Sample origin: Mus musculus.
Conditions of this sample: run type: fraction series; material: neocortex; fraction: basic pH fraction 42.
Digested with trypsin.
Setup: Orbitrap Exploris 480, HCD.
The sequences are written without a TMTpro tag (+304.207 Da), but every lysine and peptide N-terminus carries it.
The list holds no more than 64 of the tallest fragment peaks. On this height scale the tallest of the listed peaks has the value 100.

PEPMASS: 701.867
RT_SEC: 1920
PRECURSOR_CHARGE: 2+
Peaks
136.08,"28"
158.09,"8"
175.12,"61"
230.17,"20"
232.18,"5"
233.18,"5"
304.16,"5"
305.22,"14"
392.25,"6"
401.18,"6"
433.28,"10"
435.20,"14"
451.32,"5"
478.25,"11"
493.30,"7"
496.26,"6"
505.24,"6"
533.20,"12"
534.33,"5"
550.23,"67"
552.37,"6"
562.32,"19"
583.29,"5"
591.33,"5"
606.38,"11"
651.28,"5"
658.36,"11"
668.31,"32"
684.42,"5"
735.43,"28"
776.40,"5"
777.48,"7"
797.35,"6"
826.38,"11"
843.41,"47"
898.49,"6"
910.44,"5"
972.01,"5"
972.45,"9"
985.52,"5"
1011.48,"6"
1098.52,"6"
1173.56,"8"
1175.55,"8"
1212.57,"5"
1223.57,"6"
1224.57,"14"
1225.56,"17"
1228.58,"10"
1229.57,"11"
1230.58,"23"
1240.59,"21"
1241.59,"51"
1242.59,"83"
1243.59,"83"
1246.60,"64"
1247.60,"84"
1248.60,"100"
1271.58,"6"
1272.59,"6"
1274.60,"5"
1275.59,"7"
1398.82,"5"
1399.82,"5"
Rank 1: STLEYSNER
Probability: 99%
Modifications: only the fixed ones
Formula: C53[13C]7H96N14[15N]2O22
Monoisotopic mass: 1401.7061 Da
Matched intensity: 21%
Cleavages seen: 8 of 8
Marked peaks:
* 136.08 = immonium Y
* 158.09 = y1-17
* 175.12 = y1
* 304.16 = y2
* 305.22 = whole tag
* 392.25 = b1
* 401.18 = y3-17
* 493.30 = b2
* 505.24 = y4
* 606.38 = b3
* 651.28 = y5-17
* 668.31 = y5
* 735.43 = b4
* 797.35 = y6
* 898.49 = b5
* 910.44 = y7
* 985.52 = b6
* 1011.48 = y8
Apparently also in the isolation window: QEPYSTGYR, charge 2, m/z 702.86; its peaks: y4 496.26, b2 562.32, y5 583.29, y7 843.41, y8 972.45